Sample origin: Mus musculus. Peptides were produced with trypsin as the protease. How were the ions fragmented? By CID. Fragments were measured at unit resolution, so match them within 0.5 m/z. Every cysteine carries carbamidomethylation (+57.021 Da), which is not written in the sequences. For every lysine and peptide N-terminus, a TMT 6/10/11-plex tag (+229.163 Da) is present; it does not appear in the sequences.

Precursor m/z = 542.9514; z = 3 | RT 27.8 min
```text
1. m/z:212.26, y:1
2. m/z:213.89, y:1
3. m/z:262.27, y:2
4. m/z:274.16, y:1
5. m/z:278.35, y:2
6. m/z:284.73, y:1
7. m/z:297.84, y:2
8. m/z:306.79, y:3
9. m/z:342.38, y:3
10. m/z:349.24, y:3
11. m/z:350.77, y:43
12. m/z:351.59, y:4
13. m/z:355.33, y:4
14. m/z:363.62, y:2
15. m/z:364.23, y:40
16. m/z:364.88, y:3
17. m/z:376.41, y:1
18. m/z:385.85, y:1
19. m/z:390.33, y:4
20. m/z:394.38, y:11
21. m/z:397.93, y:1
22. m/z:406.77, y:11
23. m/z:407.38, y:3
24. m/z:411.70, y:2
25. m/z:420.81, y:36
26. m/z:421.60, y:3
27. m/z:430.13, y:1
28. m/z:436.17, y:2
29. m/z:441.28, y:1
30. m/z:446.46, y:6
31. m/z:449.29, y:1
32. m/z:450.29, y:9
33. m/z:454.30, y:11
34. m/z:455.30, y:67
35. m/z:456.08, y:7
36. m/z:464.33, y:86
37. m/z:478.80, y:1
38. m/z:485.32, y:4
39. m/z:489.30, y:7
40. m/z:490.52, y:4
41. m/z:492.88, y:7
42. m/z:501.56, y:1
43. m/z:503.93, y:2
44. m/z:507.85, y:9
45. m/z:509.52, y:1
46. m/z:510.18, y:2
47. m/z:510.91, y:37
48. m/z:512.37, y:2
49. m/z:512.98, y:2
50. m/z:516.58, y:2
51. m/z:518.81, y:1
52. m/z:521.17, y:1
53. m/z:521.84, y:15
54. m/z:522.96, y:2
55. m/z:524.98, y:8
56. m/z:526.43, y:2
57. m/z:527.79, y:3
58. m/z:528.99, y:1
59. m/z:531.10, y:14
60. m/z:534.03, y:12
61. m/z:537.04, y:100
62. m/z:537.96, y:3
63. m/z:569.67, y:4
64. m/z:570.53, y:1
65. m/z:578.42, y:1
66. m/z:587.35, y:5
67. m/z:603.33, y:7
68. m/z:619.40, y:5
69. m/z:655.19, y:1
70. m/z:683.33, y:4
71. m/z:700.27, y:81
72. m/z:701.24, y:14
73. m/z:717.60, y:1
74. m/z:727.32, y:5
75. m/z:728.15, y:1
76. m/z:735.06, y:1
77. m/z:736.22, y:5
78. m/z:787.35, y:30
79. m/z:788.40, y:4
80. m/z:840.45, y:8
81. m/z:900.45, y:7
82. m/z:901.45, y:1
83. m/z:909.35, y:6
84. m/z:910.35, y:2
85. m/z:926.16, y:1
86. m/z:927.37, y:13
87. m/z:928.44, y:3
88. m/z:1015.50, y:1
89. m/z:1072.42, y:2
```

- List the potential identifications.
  {"SHTGDLSPNVQSR": "secure, 99%"}

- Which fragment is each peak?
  [(262.27, "y2"), (390.33, "y3"), (489.30, "y4"), (603.33, "y5"), (700.27, "y6"), (350.77, "y6++"), (787.35, "y7"), (394.38, "y7++"), (900.45, "y8"), (1072.42, "y10"), (587.35, "y11++"), (454.30, "b2"), (306.79, "b4++"), (727.32, "b5"), (364.23, "b5++"), (840.45, "b6"), (420.81, "b6++"), (927.37, "b7"), (464.33, "b7++"), (512.98, "b8++"), (569.67, "b9++"), (619.40, "b10++"), (455.30, "b7-H2O++"), (701.24, "y6 13C"), (728.15, "b5 13C"), (788.40, "y7 13C"), (901.45, "y8 13C"), (928.44, "b7 13C")]

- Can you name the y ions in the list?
  y2, y3, y4, y5, y6, y7, y8, y10 and y11.

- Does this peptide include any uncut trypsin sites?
  No missed sites.